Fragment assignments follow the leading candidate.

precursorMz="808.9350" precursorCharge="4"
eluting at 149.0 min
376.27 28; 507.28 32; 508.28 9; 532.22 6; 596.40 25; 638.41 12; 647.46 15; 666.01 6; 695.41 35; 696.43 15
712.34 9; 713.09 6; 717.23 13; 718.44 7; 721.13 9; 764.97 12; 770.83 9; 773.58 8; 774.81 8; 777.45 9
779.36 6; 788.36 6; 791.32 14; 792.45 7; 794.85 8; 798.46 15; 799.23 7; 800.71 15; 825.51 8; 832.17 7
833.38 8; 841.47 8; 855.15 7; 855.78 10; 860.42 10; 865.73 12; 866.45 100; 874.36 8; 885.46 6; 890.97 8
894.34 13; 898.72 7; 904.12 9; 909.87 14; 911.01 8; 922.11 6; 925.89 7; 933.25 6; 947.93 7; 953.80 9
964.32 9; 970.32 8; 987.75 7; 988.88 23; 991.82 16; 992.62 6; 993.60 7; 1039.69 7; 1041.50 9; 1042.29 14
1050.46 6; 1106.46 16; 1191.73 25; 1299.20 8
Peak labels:
ion	m/z
y1	376.27
y2	507.28
y3	638.41
y4	695.41
y6	894.34
y11^2+	833.38
y17^3+	770.83
b16^2+	991.82
b17^2+	1041.50
y2 M+1	508.28
y4 M+1	696.43
Best candidate: IDVLLQQIEELGSEGK(tmt)VEEAQGMMK(tmt)
Conf.: highly likely, 90%
Modifications: a TMT 6/10/11-plex tag on K16 and a TMT 6/10/11-plex tag on K25 | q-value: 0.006 | Species: Homo sapiens | Measured neutral mass: 3231.711 Da

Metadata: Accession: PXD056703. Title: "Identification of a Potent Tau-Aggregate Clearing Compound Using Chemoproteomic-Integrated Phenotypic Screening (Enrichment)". Organism(s): Homo sapiens. Sample details: strain: SH-SY5Y; material: cell lysate; extract: streptavidin enrichment of probe-labelled proteins. Proteins were subjected to digestion with trypsin. Spectra were acquired by CID fragmentation; the instrument was Orbitrap Fusion Lumos. Fragment m/z values are accurate only to about 0.5.